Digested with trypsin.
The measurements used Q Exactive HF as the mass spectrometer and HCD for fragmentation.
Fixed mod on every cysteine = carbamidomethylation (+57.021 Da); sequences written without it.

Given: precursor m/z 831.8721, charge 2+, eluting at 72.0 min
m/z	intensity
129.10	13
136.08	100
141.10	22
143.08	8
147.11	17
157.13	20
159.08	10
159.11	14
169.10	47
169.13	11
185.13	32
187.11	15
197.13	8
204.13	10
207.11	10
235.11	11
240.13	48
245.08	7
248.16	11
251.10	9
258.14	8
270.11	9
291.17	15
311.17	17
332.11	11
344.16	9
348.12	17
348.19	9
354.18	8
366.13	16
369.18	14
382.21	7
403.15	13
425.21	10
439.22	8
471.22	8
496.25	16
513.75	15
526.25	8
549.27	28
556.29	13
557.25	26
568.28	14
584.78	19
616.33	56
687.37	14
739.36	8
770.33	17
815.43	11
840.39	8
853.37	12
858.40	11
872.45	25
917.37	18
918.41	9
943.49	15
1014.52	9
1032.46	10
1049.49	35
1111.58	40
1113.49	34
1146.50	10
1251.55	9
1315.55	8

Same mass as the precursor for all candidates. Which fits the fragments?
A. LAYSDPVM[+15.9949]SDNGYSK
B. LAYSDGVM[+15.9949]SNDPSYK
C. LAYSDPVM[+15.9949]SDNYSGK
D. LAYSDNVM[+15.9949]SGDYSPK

Option C, LAYSDPVM[+15.9949]SDNYSGK.

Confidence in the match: firm, 99%
Peaks accounted for: 136.08 -> imm. Y, 1049.49 -> y10-CH4SO, 1113.49 -> y10, 185.13 -> b2, 557.25 -> y10^2, 157.13 -> a2, 917.37 -> y8, 348.12 -> int(YSD-H2O), 147.11 -> y1, 770.33 -> y7, 366.13 -> int(YSD), 187.11 -> y2-NH3, 291.17 -> y3, 568.28 -> y5, 129.10 -> y1-H2O, 853.37 -> y8-CH4SO, 204.13 -> y2, 348.19 -> b3, 344.16 -> int(PVM[+15.9949]), 1251.55 -> y12-CH4SO, 1315.55 -> y12